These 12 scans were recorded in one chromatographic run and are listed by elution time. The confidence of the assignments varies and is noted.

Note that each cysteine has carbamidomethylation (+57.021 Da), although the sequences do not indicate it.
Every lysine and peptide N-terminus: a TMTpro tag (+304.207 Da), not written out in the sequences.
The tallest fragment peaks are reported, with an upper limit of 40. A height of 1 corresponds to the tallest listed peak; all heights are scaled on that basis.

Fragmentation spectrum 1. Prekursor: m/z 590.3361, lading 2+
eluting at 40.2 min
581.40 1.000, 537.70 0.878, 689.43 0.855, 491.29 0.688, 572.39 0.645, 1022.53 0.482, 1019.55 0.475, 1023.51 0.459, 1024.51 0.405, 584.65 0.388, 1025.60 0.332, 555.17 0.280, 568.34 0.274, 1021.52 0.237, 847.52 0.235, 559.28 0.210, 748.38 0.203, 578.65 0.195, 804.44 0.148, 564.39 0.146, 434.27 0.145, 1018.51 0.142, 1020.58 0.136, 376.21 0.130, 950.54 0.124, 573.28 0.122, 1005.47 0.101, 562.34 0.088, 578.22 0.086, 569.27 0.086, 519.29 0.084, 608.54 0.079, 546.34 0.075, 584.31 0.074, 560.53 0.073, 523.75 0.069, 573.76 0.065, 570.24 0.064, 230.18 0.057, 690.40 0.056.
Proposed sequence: ADGTVVGTR, high
Chemical formula: C43[13C]7H87N13[15N]2O17
Precursor error: -0.3 ppm
Protein match: Beta-lactamase class C penicillin binding protein (KY5_2462, A0A291Q6R9)
Peak identities: 376.21 [b(1)]; 491.29 [b(2)]; 581.40 [precursor-H2O++]; 689.43 [y(7)]; 690.40 [y(7) isotope]; 748.38 [b(5)]; 804.44 [y(8)]; 847.52 [b(6)]; 1005.47 [b(8)]

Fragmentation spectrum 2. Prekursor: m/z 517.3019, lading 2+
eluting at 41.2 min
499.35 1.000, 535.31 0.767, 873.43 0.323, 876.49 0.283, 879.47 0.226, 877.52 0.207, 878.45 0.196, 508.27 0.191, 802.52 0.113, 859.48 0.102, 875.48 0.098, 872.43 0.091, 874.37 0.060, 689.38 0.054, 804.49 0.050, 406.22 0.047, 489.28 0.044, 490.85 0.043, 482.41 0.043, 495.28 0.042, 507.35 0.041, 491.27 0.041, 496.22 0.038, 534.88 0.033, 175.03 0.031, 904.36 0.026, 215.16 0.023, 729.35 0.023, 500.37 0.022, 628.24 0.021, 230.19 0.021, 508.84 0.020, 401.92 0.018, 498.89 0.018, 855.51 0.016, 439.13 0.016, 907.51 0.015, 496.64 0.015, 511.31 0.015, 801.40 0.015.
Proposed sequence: TEPGLGR, high
Chemical formula: C38[13C]7H77N11[15N]2O14
Precursor error: +0.4 ppm
Protein match: Putative secreted protein (KY5_2989, A0A291Q938)
Peak identities: 175.03 [y(1)]; 215.16 [y(2)-NH3]; 406.22 [b(1)]; 482.41 [y(5)-NH3]; 499.35 [y(5)]; 500.37 [y(5) isotope]; 507.35 [a(2)]; 508.27 [precursor-H2O++]; 535.31 [b(2)]; 628.24 [y(6)]; 689.38 [b(4)]; 802.52 [b(5)]; 859.48 [b(6)]

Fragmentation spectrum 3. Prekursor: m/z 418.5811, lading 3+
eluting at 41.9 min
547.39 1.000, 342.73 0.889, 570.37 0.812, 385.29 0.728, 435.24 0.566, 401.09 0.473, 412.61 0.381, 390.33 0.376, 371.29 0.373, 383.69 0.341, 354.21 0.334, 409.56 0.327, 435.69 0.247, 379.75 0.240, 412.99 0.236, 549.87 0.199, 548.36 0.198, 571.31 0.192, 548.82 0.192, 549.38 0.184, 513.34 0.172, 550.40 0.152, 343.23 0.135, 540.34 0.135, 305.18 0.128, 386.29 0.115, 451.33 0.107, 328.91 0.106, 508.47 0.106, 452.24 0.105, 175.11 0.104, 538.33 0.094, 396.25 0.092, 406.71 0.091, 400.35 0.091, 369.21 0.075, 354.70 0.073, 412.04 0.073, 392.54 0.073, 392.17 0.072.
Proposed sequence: LEHGQPIR, high
Chemical formula: C49[13C]7H93N15[15N]2O15
Precursor error: +0.2 ppm
Peak identities: 175.11 [y(1)]; 342.73 [b(3)++]; 354.21 [y(6)++]; 371.29 [b(4)++]; 385.29 [y(3)]; 386.29 [y(3) isotope]; 390.33 [a(1)]; 412.61 [precursor-H2O+++]; 435.24 [b(5)++]; 513.34 [y(4)]; 540.34 [b(7)++]; 547.39 [b(2)]; 548.36 [b(2) isotope]; 570.37 [y(5)]; 571.31 [y(5) isotope]

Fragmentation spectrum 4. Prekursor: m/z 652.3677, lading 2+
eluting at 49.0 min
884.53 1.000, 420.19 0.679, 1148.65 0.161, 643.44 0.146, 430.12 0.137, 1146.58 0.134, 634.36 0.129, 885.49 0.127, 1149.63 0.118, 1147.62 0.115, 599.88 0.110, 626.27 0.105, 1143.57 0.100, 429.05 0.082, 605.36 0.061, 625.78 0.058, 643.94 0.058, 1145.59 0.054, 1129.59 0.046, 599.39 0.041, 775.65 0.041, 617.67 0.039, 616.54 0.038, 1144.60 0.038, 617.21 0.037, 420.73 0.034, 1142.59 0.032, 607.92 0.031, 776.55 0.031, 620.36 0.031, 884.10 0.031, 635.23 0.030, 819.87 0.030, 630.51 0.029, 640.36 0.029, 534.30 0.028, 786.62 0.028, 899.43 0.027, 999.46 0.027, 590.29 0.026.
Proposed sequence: DPGNAGTVLR, fairly high
Chemical formula: C49[13C]7H95N15[15N]2O18
Precursor error: -0.6 ppm
Peak identities: 420.19 [b(1)]; 599.39 [y(6)-NH3]; 616.54 [y(6)]; 643.44 [precursor-H2O++]; 884.53 [y(9)]; 885.49 [y(9) isotope]; 899.43 [b(7)-H2O]; 999.46 [b(8)-NH3]; 1129.59 [b(9)]

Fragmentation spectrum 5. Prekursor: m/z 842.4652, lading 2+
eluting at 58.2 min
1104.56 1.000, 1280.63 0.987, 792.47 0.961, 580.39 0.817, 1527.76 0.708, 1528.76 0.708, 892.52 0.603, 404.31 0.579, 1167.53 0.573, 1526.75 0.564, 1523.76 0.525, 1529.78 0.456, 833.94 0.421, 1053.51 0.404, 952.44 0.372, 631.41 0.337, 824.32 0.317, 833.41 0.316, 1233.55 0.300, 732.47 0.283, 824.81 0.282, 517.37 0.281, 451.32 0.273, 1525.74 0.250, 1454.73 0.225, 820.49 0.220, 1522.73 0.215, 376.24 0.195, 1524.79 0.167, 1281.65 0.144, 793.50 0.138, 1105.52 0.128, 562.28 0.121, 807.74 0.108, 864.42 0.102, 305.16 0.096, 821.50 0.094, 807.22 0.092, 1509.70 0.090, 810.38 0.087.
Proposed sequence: VLNTCPDEK, high
Chemical formula: C60[13C]14H124N14[15N]4O23S
Precursor error: -0.0 ppm
Protein match: GmrSD restriction endonucleases C-terminal domain-containing protein (KY5_3305c, A0A291QA12)
Peak identities: 376.24 [a(1)]; 404.31 [b(1)]; 451.32 [y(1)]; 517.37 [b(2)]; 562.28 [y(2)-H2O]; 580.39 [y(2)]; 631.41 [b(3)]; 732.47 [b(4)]; 792.47 [y(4)]; 793.50 [y(4) isotope]; 833.94 [precursor-H2O++]; 864.42 [a(5)]; 892.52 [b(5)]; 952.44 [y(5)]; 1053.51 [y(6)]; 1104.56 [b(7)]; 1105.52 [b(7) isotope]; 1167.53 [y(7)]; 1233.55 [b(8)]; 1280.63 [y(8)]; 1281.65 [y(8) isotope]

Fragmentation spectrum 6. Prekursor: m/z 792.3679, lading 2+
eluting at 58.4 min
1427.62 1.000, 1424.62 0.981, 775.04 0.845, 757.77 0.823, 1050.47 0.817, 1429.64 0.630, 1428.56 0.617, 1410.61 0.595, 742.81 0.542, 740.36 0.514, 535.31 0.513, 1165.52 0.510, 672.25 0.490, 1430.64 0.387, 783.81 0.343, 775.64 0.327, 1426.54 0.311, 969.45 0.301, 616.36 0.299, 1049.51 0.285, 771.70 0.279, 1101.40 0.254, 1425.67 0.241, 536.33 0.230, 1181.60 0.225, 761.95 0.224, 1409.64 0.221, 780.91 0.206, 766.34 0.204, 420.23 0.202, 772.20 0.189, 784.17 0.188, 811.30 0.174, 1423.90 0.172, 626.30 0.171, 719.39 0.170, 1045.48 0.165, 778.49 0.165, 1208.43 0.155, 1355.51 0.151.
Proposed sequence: DDFQYAYSDR, fairly high
Chemical formula: C64[13C]7H99N15[15N]2O24
Precursor error: -0.8 ppm
Protein match: DNA gyrase subunit B (gyrB, A0A291QCA5)
Peak identities: 420.23 [b(1)]; 535.31 [b(2)]; 536.33 [b(2) isotope]; 784.17 [precursor-NH3++]; 1049.51 [y(8)]; 1409.64 [b(9)]

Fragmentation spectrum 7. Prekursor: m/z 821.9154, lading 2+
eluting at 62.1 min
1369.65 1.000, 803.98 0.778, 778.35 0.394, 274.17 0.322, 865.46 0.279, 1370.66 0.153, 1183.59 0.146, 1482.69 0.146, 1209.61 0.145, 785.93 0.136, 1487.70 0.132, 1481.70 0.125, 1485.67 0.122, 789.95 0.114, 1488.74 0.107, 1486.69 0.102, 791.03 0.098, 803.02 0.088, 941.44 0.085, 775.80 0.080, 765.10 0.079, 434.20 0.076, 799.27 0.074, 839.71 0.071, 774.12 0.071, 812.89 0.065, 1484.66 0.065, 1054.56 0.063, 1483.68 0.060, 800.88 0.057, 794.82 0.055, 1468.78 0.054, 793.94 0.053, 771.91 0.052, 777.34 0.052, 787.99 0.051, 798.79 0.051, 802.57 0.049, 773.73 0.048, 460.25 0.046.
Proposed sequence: EGATDYIEADVR, high
Chemical formula: C64[13C]7H112N16[15N]2O26
Precursor error: -0.5 ppm
Protein match: SAM-dependent methyltransferase (KY5_0678, A0A291Q2J1)
Peak identities: 274.17 [y(2)]; 434.20 [b(1)]; 460.25 [y(4)]; 778.35 [b(5)]; 812.89 [precursor-H2O++]; 865.46 [y(7)]; 941.44 [b(6)]; 1054.56 [b(7)]; 1183.59 [b(8)]; 1209.61 [y(11)]; 1369.65 [b(10)]; 1370.66 [b(10) isotope]; 1468.78 [b(11)]

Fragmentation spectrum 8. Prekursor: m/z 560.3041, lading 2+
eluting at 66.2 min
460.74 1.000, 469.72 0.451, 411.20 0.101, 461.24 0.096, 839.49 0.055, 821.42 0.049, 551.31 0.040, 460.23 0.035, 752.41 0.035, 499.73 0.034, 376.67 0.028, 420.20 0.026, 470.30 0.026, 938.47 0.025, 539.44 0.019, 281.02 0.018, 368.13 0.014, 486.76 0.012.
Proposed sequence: AYNVSVY, fairly high
Chemical formula: C46[13C]7H79N9[15N]2O15
Precursor error: +0.3 ppm
Protein match: Serine protease (KY5_1625c, A0A291Q580)
Peak identities: 368.13 [y(3)]; 551.31 [precursor-H2O++]; 752.41 [b(4)]; 821.42 [b(5)-H2O]; 839.49 [b(5)]; 938.47 [b(6)]

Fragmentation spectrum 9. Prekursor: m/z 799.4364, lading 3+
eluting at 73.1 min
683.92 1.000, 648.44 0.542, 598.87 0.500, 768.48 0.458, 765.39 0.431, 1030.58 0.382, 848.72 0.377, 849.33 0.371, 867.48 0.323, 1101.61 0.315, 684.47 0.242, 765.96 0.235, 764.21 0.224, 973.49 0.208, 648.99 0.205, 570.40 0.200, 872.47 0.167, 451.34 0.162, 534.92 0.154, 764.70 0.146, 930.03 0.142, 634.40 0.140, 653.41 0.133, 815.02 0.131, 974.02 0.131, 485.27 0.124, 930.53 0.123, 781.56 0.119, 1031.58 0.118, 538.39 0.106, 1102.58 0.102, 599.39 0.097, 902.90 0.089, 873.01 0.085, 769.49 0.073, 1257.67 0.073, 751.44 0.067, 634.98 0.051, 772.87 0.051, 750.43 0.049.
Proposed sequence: IEHVADVAGVAYVDDSK, high
Chemical formula: C94[13C]14H172N22[15N]4O34
Precursor error: -0.3 ppm
Protein match: UDP-N-acetylmuramoylalanine--D-glutamate ligase (murD, A0A291Q6L4)
Peak identities: 451.34 [y(1)]; 485.27 [b(6)++]; 534.92 [b(7)++]; 538.39 [y(2)]; 570.40 [b(8)++]; 598.87 [b(9)++]; 648.44 [b(10)++]; 653.41 [y(3)]; 683.92 [b(11)++]; 684.47 [b(3)]; 750.43 [y(4)-H2O]; 751.44 [y(4)-NH3]; 765.39 [b(12)++]; 768.48 [y(4)]; 769.49 [y(4) isotope]; 815.02 [b(13)++]; 867.48 [y(5)]; 872.47 [b(14)++]; 930.03 [b(15)++]; 973.49 [b(16)++]; 1030.58 [y(6)]; 1031.58 [y(6) isotope]; 1101.61 [y(7)]; 1102.58 [y(7) isotope]; 1257.67 [y(9)]

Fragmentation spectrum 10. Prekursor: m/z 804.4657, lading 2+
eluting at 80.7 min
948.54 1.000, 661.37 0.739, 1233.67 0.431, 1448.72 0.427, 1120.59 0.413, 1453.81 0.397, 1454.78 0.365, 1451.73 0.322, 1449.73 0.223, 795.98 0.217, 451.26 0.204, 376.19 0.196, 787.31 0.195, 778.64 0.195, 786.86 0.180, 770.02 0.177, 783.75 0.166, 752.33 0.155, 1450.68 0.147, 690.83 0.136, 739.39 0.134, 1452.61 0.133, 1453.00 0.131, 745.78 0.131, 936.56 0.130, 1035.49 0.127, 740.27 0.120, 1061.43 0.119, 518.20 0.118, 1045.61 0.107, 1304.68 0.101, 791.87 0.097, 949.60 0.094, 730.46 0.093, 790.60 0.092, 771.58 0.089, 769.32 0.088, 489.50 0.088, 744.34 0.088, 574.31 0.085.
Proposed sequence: ALGNGFAVSALAGR, low; alternatively ANRFRPRTWV selected as M+1, very low
Peak identities for the leading candidate: 376.19 [b(1)]; 489.50 [b(2)]; 518.20 [a(3)]; 574.31 [y(6)]; 744.34 [y(8)]; 948.54 [y(10)]; 949.60 [y(10) isotope]; 1045.61 [y(11)-NH3]

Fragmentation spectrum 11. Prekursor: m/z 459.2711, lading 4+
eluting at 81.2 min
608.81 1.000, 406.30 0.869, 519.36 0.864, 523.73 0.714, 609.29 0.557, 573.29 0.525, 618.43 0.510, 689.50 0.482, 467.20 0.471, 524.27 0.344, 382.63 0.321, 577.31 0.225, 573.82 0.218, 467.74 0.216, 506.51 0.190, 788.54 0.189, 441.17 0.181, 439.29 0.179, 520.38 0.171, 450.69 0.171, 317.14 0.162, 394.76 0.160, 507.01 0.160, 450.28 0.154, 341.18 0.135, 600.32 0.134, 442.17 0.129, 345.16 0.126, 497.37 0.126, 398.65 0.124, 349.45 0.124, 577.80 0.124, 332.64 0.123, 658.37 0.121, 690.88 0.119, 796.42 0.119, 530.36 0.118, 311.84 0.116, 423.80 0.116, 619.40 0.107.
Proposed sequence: TLVAVLHDLNHAAR, high
Chemical formula: C75[13C]7H137N23[15N]2O22
Precursor error: +0.4 ppm
Protein match: ABC-type Fe3+-siderophore transport system, ATPase component (KY5_1686c, A0A291Q5I8)
Peak identities: 317.14 [y(3)]; 341.18 [y(6)++]; 382.63 [y(10)+++]; 398.65 [y(7)++]; 406.30 [b(1)]; 467.20 [y(8)++]; 519.36 [b(2)]; 520.38 [b(2) isotope]; 523.73 [y(9)++]; 573.29 [y(10)++]; 577.31 [b(8)++]; 608.81 [y(11)++]; 618.43 [b(3)]; 619.40 [b(3) isotope]; 658.37 [y(12)++]; 689.50 [b(4)]; 690.88 [b(10)++]; 788.54 [b(5)]; 796.42 [y(7)]

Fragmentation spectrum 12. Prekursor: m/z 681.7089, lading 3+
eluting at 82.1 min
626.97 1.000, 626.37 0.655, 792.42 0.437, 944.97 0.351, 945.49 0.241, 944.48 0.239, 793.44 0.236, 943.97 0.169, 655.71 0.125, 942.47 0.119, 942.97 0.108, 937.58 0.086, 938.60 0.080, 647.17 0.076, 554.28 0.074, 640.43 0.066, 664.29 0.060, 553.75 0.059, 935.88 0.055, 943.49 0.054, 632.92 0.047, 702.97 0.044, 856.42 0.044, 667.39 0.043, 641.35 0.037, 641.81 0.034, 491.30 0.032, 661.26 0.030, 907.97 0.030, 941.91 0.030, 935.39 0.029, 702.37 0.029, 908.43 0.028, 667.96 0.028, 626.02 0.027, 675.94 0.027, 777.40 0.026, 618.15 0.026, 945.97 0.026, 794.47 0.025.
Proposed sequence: WWDGTRPSLPPLTGR, fairly high
Chemical formula: C88[13C]7H144N24[15N]2O24
Precursor error: +1.3 ppm
Protein match: Aldehyde dehydrogenase (KY5_6966c, A0A291QKI1)
Peak identities: 491.30 [b(1)]; 626.37 [y(12)++]; 640.43 [y(6)]; 702.37 [b(9)++]; 792.42 [b(3)]; 793.44 [b(3) isotope]; 937.58 [y(9)]

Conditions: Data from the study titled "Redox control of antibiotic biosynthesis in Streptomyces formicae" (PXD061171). The sample was prepared from Streptomyces formicae. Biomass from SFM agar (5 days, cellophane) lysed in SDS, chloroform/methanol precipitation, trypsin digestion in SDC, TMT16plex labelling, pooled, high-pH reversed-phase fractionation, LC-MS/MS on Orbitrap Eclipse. The sample: material: whole-cell biomass; medium: SFM agar; time: 5 days growth. Proteins were cut into peptides with trypsin. The fragmentation method was CID, and the measurements were made on Orbitrap Eclipse. Fragment m/z values are accurate only to about 0.5.